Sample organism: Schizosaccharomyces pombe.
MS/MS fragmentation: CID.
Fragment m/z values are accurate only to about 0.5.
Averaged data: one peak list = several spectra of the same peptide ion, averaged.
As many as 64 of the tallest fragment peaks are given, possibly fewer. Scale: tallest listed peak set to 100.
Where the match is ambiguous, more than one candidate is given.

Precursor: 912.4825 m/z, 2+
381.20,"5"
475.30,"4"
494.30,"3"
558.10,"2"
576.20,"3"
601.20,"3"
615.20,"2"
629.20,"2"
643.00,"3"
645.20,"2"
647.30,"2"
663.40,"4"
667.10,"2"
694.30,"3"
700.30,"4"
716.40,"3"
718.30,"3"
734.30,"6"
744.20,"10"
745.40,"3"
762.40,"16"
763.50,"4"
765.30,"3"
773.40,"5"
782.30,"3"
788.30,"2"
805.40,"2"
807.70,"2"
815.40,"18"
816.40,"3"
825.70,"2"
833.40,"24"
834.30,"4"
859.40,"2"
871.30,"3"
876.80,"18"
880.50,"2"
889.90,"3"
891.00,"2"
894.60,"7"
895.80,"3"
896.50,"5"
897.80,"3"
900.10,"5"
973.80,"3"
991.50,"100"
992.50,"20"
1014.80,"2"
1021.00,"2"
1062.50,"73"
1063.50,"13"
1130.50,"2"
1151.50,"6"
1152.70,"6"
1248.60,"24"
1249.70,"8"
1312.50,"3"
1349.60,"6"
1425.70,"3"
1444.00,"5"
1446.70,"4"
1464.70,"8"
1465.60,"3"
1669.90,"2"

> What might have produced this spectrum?
FLVDTWAPEASIISFK 99%

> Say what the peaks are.
y3 381.20
b4 475.30
y4 494.30
b5 576.20
y6 694.30
a6 734.30
b6-18 744.20
b6 762.40
b6 13C 763.50
y7 765.30
a7 805.40
b7-18 815.40
b7 833.40
b7 13C 834.30
y8 894.60
y9 991.50
y9 13C 992.50
y10 1062.50
y10 13C 1063.50
b10 1130.50
y11 1248.60
y11 13C 1249.70
y12 1349.60
b13-18 1425.70
y13-18 1446.70
y13 1464.70
y13 13C 1465.60

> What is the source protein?
Uncharacterized protein C4B3.18 (SPCC4B3.18, Q9USK7), residues 218 to 233.

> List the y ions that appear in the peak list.
y3, y4, y6, y7, y8, y9, y10, y11, y12 and y13.

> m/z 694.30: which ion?
At m/z 694.30: y6, corresponding to the last 6 residues (SIISFK), charge 1+.